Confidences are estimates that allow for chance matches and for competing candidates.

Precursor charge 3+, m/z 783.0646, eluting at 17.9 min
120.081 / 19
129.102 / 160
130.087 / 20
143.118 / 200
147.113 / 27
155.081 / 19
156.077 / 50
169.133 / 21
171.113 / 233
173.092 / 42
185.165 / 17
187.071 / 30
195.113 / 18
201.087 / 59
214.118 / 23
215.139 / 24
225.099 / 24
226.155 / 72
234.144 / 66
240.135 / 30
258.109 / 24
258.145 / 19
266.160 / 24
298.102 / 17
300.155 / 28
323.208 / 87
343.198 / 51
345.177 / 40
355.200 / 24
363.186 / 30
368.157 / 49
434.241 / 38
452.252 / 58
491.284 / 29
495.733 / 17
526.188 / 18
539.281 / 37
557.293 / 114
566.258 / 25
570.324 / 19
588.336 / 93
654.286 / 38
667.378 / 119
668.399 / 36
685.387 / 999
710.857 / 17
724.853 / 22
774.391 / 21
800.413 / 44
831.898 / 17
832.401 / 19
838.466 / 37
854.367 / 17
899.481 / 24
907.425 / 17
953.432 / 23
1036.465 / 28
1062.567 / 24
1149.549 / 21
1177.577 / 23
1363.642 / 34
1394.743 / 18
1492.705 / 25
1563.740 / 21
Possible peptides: {"VAEGEDSHKGPVELVDPPKESK": 0.99}
Theoretical neutral mass: 2346.1703 Da
Precursor error: +0.7 ppm
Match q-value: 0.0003
Protein match: Multisynthetase complex auxiliary component p43 (AA0117_g6564, A0A177DL17)
Neutral mass: 2346.172 Da
Peak assignments:
147.113 → y1
234.144 → y2
363.186 → y3
491.284 → y4
588.336 → y5
685.387 → y6
343.198 → y6++
800.413 → y7
899.481 → y8
1394.743 → y13
171.113 → b2
300.155 → b3
953.432 → b9
724.853 → b14++
774.391 → b15++
831.898 → b16++
129.102 → y1-H2O
130.087 → y1-NH3
345.177 → y3-H2O
173.092 → y3-H2O++
570.324 → y5-H2O
667.378 → y6-H2O
143.118 → a2
155.081 → int. GP
187.071 → int. EG
195.113 → int. PP
201.087 → int. AE
225.099 → int. SH
226.155 → int. PK
240.135 → int. KE-H2O
258.109 → int. AEG
258.145 → int. KE
266.160 → int. HK
323.208 → int. PPK
355.200 → int. PKE
452.252 → int. PPKE
539.281 → int. PPKES
832.401 → b16++ M+1

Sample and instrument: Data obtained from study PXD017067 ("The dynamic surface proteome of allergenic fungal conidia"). Experimental condition: organism: Alternaria alternata; material: resting conidia. Digestion protease: trypsin. Run on Q Exactive.